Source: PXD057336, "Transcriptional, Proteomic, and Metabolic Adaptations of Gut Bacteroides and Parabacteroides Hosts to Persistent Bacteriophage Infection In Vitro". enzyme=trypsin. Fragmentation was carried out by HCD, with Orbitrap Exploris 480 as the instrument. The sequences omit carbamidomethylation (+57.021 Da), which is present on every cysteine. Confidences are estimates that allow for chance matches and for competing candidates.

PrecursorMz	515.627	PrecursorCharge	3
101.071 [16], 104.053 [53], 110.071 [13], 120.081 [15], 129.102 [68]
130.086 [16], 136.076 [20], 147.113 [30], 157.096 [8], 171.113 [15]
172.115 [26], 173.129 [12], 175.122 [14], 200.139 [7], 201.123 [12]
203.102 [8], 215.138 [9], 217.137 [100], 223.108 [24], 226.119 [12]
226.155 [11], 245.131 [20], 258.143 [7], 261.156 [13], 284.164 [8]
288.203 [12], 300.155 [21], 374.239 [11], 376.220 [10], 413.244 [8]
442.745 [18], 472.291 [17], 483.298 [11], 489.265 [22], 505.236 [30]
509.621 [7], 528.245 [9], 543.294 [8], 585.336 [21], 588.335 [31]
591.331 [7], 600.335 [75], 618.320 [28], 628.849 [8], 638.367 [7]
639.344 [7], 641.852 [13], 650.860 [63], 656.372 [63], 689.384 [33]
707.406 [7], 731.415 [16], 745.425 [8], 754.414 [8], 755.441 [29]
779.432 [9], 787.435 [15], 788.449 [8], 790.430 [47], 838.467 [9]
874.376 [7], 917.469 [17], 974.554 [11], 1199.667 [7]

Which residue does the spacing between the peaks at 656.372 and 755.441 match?
The residue mass of valine (V) is 99.068, which matches the gap of 99.069.

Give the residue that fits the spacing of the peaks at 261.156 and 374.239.
The gap is 113.083, which matches leucine or isoleucine (L/I), residue mass 113.084.

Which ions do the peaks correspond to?
ion	m/z
y1	147.113
y2	261.156
y3	374.239
y4	489.265
y5	588.335
y6	689.384
y7	790.430
b2	200.139
b6	585.336
b7	656.372
b8	755.441
y1-H2O	129.102
y1-NH3	130.086
b6-H2O^2	284.164
b7-H2O	638.367
b7-NH3	639.344
precursor-H2O^3	509.621

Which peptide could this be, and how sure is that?
* KANLTGAVTTVDLNK, probability 0.99

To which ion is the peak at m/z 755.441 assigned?
The ion observed at m/z 755.441 is b8. It represents the first 8 residues (KANLTGAV), charge 1+.